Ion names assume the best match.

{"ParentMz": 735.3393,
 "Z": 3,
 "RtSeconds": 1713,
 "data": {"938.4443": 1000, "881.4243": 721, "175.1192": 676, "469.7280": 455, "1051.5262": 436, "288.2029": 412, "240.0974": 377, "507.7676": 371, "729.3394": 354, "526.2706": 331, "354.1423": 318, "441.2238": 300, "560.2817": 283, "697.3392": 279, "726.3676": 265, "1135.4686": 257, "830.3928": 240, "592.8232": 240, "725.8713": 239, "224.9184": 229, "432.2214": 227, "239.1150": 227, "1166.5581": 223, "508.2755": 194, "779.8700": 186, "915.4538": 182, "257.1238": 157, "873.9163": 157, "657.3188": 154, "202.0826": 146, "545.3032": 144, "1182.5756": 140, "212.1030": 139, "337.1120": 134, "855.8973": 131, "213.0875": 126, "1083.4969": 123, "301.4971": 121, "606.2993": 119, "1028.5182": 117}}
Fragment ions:
- y1, 175.1192
- int NS, 202.0826
- b2-H2O, 239.1150
- b2-NH3, 240.0974
- b2, 257.1238
- b3-NH3, 354.1423
- y3, 432.2214
- y8^2, 469.7280
- y9^2, 526.2706
- y4, 560.2817
- y11^2, 657.3188
- y5, 697.3392
- y13^2, 729.3394
- y14^2, 779.8700
- y15^2, 830.3928
- y16^2, 873.9163
- y7, 881.4243
- y8, 938.4443
- y9, 1051.5262
- b11-H2O, 1135.4686
- y10, 1166.5581
Putative peptide: QQNSSTTGSFDLGPSHQQER
Confidence: confident
Modified residues: none
Molecular formula: C89H138N30O36
Calculated mass: 2202.9890 Da
Precursor mass error: +3.2 ppm
Protein match: histidine kinase (OGH68_26245, A0ABY6IC89)
Measured neutral mass: 2202.996 Da
Stretches of unproven order: N3-S4, G8-S9, P14-S15, Q18-E19

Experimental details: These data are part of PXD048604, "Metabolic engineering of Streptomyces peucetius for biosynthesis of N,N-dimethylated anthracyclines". The sample was obtained from Streptomyces peucetius subsp. caesius. The protein sample was treated with trypsin for digestion. Fragment spectra were generated by HCD and measured on Q Exactive HF.